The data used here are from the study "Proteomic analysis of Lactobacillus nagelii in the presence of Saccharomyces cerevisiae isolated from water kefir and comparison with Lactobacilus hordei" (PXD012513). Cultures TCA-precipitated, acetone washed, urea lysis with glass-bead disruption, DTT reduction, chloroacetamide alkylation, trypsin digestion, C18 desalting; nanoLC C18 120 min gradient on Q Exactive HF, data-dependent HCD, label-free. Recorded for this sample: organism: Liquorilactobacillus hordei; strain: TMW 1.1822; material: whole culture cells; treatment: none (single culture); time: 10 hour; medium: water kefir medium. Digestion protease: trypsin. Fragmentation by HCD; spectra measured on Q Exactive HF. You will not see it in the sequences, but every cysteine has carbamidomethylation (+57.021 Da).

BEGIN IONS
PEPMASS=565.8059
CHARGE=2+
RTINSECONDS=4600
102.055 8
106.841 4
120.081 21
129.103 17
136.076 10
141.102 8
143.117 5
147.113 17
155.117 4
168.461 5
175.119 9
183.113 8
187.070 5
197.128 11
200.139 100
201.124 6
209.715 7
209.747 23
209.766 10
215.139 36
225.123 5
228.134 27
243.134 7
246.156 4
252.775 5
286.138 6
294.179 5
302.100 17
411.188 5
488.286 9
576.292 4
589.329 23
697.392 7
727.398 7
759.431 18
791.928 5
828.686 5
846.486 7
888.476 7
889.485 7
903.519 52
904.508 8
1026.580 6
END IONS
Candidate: ELEGLTELAR
Confidence in the match: firm, 99%
Modified residues: none
Precursor error: -0.6 ppm
Matched intensity: 25%
Cleavages seen: 6 of 9
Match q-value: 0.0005
Taxon: Liquorilactobacillus hordei
Peak annotations: 215.139 is a2, 589.329 is y5, 759.431 is y7, 488.286 is y4, 175.119 is y1, 102.055 is a1, 889.485 is y8 M+1, 243.134 is b2, 888.476 is y8, 411.188 is b4-H2O, 225.123 is b2-H2O, 246.156 is y2